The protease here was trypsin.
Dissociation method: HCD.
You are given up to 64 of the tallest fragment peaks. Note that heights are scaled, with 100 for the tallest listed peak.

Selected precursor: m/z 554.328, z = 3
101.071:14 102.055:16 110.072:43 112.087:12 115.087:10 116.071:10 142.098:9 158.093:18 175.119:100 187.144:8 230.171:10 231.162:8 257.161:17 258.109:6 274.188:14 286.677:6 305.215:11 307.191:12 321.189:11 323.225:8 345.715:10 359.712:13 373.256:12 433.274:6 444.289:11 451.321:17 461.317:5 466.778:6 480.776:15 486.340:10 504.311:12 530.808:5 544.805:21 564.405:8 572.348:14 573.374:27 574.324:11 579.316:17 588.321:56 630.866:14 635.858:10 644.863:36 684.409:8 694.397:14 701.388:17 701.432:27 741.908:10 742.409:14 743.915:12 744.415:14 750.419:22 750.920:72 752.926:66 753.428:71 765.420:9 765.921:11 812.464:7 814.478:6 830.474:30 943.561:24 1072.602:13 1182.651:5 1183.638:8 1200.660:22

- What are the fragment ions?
  y(1) 175.119; y(2) 274.188; y(3) 373.256; y(4) 486.340; y(5) 573.374; y(6) 701.432; y(7) 830.474; y(8) 943.561; y(9) 1072.602; y(10) 1200.660; b(1) 461.317; b(1)++ 231.162; b(3)++ 359.712; b(5)++ 480.776; b(6)++ 544.805; b(7)++ 588.321; b(8)++ 644.863; b(9)++ 694.397; y(1)-NH3 158.093; y(2)-NH3 257.161; y(6)-NH3 684.409; y(7)-H2O 812.464; y(10)-H2O 1182.651; y(10)-NH3 1183.638; b(2)-NH3 572.348; b(2)-NH3++ 286.677; b(3)-NH3 701.388; b(4)-NH3 814.478; b(7)-H2O++ 579.316; b(8)-H2O++ 635.858; int QE 258.109; Q immonium 101.071; E immonium 102.055; R-NH3 immonium 112.087; tag ion 305.215

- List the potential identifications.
  (tmtpro)-RQELEQSLVVR (almost certain)

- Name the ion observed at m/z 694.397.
  At m/z 694.397 the ion is b(9)++, which denotes the first 9 residues (RQELEQSLV), charge 2+.

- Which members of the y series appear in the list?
  y1, y2, y3, y4, y5, y6, y7, y8, y9 and y10.

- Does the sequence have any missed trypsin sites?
  1, namely after R1.

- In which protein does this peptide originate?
  SWI/SNF-related matrix-associated actin-dependent regulator of chromatin subfamily D member 3 (SMARCD3, Q6STE5, Homo sapiens), residues 471 to 481.